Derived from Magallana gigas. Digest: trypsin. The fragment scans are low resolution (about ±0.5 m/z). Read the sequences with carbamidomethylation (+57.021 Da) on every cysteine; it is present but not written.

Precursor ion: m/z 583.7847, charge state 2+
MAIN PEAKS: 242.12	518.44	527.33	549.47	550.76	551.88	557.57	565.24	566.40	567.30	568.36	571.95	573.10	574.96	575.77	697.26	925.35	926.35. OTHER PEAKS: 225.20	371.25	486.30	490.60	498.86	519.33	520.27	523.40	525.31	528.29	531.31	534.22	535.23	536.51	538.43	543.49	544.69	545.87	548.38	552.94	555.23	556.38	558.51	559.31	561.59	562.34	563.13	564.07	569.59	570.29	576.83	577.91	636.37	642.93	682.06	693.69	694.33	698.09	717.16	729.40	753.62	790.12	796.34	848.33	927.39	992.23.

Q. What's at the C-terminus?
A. Arginine, symbol R.

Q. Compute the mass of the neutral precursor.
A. Using (m/z − 1.00728) × 2, the mass is 1165.555 Da.

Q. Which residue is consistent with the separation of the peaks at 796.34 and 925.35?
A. The residue mass of glutamate (E) is 129.04, which matches the gap of 129.01.

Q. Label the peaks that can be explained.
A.
y4: 535.23
y6 +NM[+15.9949]: 796.34
y7 +E: 925.35
y8^2 +Q: 527.33
b2 +LQ: 242.12
b3 +E: 371.25
b2-17: 225.20
b6-17: 729.40
y8-18^2 or y4-17: 518.44
p-18^2: 574.96
y7 iso1: 926.35

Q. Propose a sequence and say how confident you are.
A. LQENM[+15.9949]NFVR
Match confidence: confident

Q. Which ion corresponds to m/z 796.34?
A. The peak at m/z 796.34 belongs to y6, i.e. the last 6 residues (NMNFVR), charge 1+.